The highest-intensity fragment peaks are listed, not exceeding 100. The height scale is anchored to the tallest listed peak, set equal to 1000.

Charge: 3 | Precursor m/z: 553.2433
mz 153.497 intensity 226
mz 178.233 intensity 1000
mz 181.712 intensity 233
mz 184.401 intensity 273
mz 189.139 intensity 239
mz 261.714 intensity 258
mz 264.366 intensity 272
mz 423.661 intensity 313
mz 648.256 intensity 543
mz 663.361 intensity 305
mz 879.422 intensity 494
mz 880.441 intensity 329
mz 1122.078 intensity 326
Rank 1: SDRDSSMSEM(ox)QQLK [low]
Neutral mass: 1656.708 Da
Assignments: 648.256 b6, 663.361 y5, 879.422 y7

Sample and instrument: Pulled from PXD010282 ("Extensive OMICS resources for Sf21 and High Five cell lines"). Species in the dataset: Spodoptera frugiperda and Trichoplusia ni. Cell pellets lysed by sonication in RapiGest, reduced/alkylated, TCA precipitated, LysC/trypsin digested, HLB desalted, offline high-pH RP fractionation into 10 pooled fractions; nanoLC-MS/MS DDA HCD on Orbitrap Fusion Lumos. The sample: strain: High Five; material: cells; extract: tryptic peptides, high pH reversed-phase prefractionated; method: MaxQuant Andromeda peak list, HCD FTMS. Proteolysis was carried out with trypsin. Processing: isotope clusters collapsed and converted to charge 1; other peaks left as measured.